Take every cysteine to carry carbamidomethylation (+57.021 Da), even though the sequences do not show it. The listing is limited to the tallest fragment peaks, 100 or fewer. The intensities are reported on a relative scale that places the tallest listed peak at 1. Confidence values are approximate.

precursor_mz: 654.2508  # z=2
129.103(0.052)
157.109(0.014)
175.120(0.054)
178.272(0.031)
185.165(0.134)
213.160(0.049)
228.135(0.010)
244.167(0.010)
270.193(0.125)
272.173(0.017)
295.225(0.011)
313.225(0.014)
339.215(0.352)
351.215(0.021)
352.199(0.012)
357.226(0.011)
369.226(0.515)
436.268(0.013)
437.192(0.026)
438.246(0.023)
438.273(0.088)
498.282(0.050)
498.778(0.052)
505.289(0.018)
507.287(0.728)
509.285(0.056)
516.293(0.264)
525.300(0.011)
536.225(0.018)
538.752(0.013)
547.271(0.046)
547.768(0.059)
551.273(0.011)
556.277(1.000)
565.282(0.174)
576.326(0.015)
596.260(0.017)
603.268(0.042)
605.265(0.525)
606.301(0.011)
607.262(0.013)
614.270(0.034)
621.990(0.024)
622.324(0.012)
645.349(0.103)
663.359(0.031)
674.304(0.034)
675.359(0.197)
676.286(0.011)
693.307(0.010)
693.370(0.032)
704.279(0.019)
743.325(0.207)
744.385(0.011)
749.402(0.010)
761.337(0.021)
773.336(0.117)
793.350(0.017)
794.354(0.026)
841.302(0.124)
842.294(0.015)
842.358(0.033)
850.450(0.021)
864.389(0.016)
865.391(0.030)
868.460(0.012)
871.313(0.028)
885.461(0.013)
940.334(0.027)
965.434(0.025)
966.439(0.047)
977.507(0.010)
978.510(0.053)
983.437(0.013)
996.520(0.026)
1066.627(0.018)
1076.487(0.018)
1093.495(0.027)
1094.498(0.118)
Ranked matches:
- RLS(+79.97)PS(+79.97)AS(+79.97)PPR, high
PTMs: phosphorylation on S3, phosphorylation on S5 and phosphorylation on S7
Formula: C45H81N16O23P3
Calculated monoisotopic mass: 1306.4873 Da
Precursor mass error: -0.2 ppm
Matched intensity: 35%
Neutral mass: 1306.487 Da
Ion assignments:
m/z 175.120: y1
m/z 272.173: y2
m/z 369.226: y3
m/z 536.225: y4
m/z 607.262: y5
m/z 871.313: y7
m/z 270.193: b2
m/z 437.192: b3
m/z 157.109: y1-H2O
m/z 351.215: y3-H2O
m/z 352.199: y3-NH3
m/z 438.246: y4-H3PO4
m/z 509.285: y5-H3PO4
m/z 676.286: y6-H3PO4
m/z 773.336: y7-H3PO4
m/z 940.334: y8-H3PO4
m/z 339.215: b3-H3PO4
m/z 436.268: b4-H3PO4
m/z 603.268: b5-H3PO4
m/z 674.304: b6-H3PO4
m/z 841.302: b7-H3PO4
m/z 605.265: precursor-H3PO4²⁺
m/z 842.294: b7-H3PO4 13C

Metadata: The study covers Saccharomyces cerevisiae and Homo sapiens. Experimental condition: extract: phosphopeptides (Fe(III)-IMAC enrichment). Instrument of acquisition: Orbitrap Fusion Lumos.